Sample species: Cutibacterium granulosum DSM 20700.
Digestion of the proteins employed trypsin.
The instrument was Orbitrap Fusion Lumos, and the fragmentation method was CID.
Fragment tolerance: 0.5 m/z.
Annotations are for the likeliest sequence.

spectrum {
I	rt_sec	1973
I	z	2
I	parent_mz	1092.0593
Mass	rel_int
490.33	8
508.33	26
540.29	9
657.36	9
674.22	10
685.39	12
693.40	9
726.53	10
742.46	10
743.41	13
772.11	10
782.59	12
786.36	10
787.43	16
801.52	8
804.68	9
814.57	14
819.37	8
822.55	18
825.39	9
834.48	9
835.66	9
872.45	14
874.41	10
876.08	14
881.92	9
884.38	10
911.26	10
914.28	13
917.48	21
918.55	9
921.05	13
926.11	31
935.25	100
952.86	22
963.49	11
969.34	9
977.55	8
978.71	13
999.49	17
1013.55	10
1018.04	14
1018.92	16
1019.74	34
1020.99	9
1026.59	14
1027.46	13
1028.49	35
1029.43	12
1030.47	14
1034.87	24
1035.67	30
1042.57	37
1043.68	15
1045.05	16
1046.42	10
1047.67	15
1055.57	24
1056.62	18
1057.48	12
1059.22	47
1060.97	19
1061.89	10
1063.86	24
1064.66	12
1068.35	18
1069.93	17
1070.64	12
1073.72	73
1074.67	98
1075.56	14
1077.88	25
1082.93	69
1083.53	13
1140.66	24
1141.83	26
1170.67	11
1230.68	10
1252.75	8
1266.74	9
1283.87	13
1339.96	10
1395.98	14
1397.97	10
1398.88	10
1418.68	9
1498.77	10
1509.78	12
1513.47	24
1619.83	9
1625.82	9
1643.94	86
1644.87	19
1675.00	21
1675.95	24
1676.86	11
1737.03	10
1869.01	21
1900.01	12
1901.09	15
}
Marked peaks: 685.39 [y5] | 786.36 [y6] | 917.48 [y7] | 1030.47 [y8] | 1230.68 [y10] | 1418.68 [y12] | 1643.94 [y14] | 1869.01 [y17] | 935.25 [y17^2] | 540.29 [b6] | 822.55 [b9] | 1266.74 [b13] | 1397.97 [b14] | 1498.77 [b15] | 1737.03 [b17] | 1900.01 [b18] | 1013.55 [y8-NH3] | 926.11 [y17-H2O^2] | 1082.93 [precursor-H2O^2] | 918.55 [y7 iso1] | 1398.88 [b14 iso1] | 1644.87 [y14 iso1] | 1901.09 [b18 iso1]
Peptide call: SVKPGAPQGMSLLMTHTYHK [high, 98%]
PTMs: none; Error: +0.6 ppm; Bonds covered: 11 of 19; Precursor neutral mass: 2182.104 Da; Stretches of unproven order: S1-K3, P4-A6, P7-Q8, S11-L12, H16-T17, H19-K20